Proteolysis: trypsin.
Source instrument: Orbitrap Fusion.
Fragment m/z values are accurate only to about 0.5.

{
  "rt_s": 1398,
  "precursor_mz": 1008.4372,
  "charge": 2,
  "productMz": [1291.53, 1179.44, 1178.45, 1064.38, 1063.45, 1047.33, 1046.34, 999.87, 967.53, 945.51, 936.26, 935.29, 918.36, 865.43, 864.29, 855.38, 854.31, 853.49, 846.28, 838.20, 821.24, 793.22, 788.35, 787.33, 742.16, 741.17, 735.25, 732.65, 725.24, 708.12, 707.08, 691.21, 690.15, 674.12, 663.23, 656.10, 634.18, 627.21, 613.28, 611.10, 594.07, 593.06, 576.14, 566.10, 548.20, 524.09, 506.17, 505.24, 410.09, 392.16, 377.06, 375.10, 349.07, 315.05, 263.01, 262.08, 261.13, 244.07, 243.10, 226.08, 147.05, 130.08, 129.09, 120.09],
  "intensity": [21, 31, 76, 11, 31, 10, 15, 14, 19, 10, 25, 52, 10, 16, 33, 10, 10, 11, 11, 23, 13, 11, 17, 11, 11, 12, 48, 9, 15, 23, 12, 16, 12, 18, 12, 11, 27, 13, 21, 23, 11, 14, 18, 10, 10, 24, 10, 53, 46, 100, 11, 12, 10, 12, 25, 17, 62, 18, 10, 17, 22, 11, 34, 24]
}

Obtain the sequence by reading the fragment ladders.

The precursor at m/z 1008.4372 with charge 2+ has a neutral mass of 2014.860 Da.

y series from the C-terminal end, starting value H2O + H+ (19.018):
y1 147.05: +128.03 = K/Q
y2 261.13: +114.08 = N
y3 392.16: +131.03 = M
y4 505.24: +113.08 = L/I
y5 634.18: +128.94 = E
y6 735.25: +101.07 = T
y7 864.29: +129.04 = E
y8 935.29: +71.00 = A
y9 1063.45: +128.16 = K/Q
y10 1178.45: +115.00 = D
y11 1291.53: +113.08 = L/I
Subtract the last y ion from the whole peptide (MH+): 724.34 = an unresolved gap

b series, read from the N-terminus, beginning at a proton (1.007):
b2 263.01: +262.00 = a gap consistent with D + F, or D + M(+15.99), or M + M, or V + Y
b3 410.09: +147.08 = maybe F, or M(+15.99)
b4 524.09: +114.00 = N
b5 611.10: +87.01 = S
b6 725.24: +114.14 = N
b7 838.20: +112.96 = L/I

Result: [262.00][147.08]NSNLD(K/Q)AETELMN(K/Q), incomplete where a mass is shown. I and L are not distinguished.

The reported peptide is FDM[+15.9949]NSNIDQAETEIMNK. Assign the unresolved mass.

- FD: calculated 262.095, observed 262.00
- M[+15.9949]: calculated 147.035, observed 147.08
The whole peptide comes to 2014.861 Da, against 2014.860 measured.

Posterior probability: 99%
Peak annotations: y1-H2O 129.09, y1 147.05, y2-H2O 243.10, y2-NH3 244.07, y2 261.13, b2 263.01, y3-NH3 375.10, y3 392.16, b3 410.09, y4 505.24, b4 524.09, b5-H2O 593.06, b5 611.10, y5 634.18, b6-H2O 707.08, b6-NH3 708.12, b6 725.24, y6 735.25, b7-NH3 821.24, b7 838.20, y7-H2O 846.28, y7 864.29, y7 iso1 865.43, y8-NH3 918.36, y8 935.29, y9 1063.45, y9 iso1 1064.38, y10 1178.45, y10 iso1 1179.44, y11 1291.53